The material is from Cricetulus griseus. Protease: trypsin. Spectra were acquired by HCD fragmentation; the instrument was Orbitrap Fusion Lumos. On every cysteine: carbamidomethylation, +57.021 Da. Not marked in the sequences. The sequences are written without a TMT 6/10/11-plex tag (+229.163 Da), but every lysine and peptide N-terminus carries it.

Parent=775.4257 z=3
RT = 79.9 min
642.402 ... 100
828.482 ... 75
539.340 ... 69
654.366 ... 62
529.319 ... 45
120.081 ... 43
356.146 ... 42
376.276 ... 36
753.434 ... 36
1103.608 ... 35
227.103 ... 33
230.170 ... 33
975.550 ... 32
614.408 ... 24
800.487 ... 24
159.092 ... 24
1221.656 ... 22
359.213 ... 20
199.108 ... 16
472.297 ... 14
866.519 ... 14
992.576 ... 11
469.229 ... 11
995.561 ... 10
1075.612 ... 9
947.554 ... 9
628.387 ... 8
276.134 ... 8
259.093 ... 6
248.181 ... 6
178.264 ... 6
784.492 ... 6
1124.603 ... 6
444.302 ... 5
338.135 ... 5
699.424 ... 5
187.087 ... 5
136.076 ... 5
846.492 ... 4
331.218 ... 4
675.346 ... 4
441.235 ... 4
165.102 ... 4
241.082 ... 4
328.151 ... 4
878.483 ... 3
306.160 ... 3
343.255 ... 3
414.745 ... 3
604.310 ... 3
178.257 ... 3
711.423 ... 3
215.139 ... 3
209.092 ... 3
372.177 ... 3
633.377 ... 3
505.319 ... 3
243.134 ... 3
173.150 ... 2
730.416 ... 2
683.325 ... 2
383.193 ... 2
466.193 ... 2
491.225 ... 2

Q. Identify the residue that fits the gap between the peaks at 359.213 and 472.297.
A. For a gap of 113.084, the match is leucine or isoleucine (L/I), with residue mass 113.084.

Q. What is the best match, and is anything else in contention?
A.
1) EIGLWFQPEELVDYK (99%)

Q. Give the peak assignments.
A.
mz,ion
376.276,y1
539.340,y2
654.366,y3
753.434,y4
866.519,y5
995.561,y6
1124.603,y7
1221.656,y8
359.213,b1
472.297,b2
529.319,b3
642.402,b4
828.482,b5
975.550,b6
1103.608,b7
331.218,a1
444.302,a2
614.408,a4
800.487,a5
947.554,a6
1075.612,a7
199.108,PE-CO internal
209.092,PE-H2O internal
215.139,EL-CO internal
227.103,PE internal
241.082,EE-H2O internal
243.134,EL internal
259.093,EE internal
276.134,FQ internal
338.135,PEE-H2O internal
356.146,PEE internal
372.177,EEL internal
469.229,PEEL internal
683.325,PEELVD internal
120.081,F immonium
136.076,Y immonium
159.092,W immonium
230.170,tag ion